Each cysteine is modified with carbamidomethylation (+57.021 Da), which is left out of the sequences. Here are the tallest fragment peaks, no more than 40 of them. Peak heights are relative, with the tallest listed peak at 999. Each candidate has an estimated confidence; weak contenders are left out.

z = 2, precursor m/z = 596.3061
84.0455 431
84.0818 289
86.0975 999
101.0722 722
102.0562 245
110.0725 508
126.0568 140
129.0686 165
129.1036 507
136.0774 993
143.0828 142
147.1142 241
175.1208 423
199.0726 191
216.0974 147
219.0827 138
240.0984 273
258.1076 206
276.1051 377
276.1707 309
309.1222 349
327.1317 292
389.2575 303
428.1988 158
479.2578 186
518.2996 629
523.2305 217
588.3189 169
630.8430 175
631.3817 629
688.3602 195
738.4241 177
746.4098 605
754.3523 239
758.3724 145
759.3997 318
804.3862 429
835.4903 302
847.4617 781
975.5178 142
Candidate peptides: {"ESQTDIEITR": "secure, 99%"}
Molecular formula: C48H82N14O21; Precursor error: +16.6 ppm; Cleavages seen: 8 of 9; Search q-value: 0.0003; Source protein: T-complex protein 1 subunit gamma (CCT3, P49368); Residues: 251-260; Organism: Homo sapiens; Neutral mass: 1190.598 Da; Cleavage: one end was not made by the enzyme; Residues whose order the peaks leave open: E1-S2
Fragment assignments: y1+ at 175.1208 | y2+ at 276.1707 | y3+ at 389.2575 | y4+ at 518.2996 | y5+ at 631.3817 | y6+ at 746.4098 | y7+ at 847.4617 | y8+ at 975.5178 | y8-H2O++ at 479.2578 | b2-H2O+ at 199.0726 | b3-H2O+ at 327.1317 | a1+ at 102.0562 | immonium E-H2O at 84.0455 | immonium L/I at 86.0975 | immonium Q at 101.0722

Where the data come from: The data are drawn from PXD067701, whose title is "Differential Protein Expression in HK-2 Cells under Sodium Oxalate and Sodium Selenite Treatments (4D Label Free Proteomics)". Species: Homo sapiens. Sample conditions: strain: HK-2; material: cells. Digestion of the proteins employed trypsin. MS/MS on Q Exactive, fragmentation by HCD.